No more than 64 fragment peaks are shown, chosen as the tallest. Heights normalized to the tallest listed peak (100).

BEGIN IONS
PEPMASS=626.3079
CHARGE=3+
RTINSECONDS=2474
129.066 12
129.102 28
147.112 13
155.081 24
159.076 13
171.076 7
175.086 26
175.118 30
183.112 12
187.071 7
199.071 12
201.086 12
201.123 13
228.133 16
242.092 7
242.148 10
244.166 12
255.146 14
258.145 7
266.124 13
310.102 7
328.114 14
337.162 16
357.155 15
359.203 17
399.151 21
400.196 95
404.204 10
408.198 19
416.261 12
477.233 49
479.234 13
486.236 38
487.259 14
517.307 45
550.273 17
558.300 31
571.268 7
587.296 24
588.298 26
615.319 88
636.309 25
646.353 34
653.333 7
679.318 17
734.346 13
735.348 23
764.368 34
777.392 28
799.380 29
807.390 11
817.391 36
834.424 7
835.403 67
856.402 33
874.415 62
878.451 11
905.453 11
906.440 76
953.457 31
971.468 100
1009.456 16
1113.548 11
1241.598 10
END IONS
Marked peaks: 129.066 is b2, 155.081 is PG internal, 175.118 is y1, 201.086 is EA internal, 228.133 is b3, 255.146 is y2-NH3, 266.124 is HQ internal, 337.162 is AHQ internal, 357.155 is PGW[+15.9949] internal, 359.203 is y3, 400.196 is y7-H2O++, 408.198 is AAHQ internal, 477.233 is y9-H2O++, 486.236 is y9++, 487.259 is y4, 558.300 is y5, 615.319 is y6, 636.309 is b7, 764.368 is b8, 799.380 is y7-H2O, 817.391 is y7, 835.403 is b9, 856.402 is y8-H2O, 874.415 is y8, 878.451 is a10, 906.440 is b10, 953.457 is y9-H2O, 971.468 is y9, 1113.548 is y11, 1241.598 is y12
Sequences that fit:
1) GAVEAAHQAAPGW[+15.9949]GAQSPR, probability 0.75
Precursor neutral mass: 1875.902 Da

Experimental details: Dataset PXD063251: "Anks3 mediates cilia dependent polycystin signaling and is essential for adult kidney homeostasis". Sample origin: Mus musculus. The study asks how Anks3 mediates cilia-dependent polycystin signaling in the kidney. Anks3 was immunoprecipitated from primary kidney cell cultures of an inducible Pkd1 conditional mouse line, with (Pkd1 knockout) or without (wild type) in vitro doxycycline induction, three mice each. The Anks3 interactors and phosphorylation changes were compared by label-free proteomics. Enzyme used for proteolysis: trypsin. Recorded on Q Exactive Plus.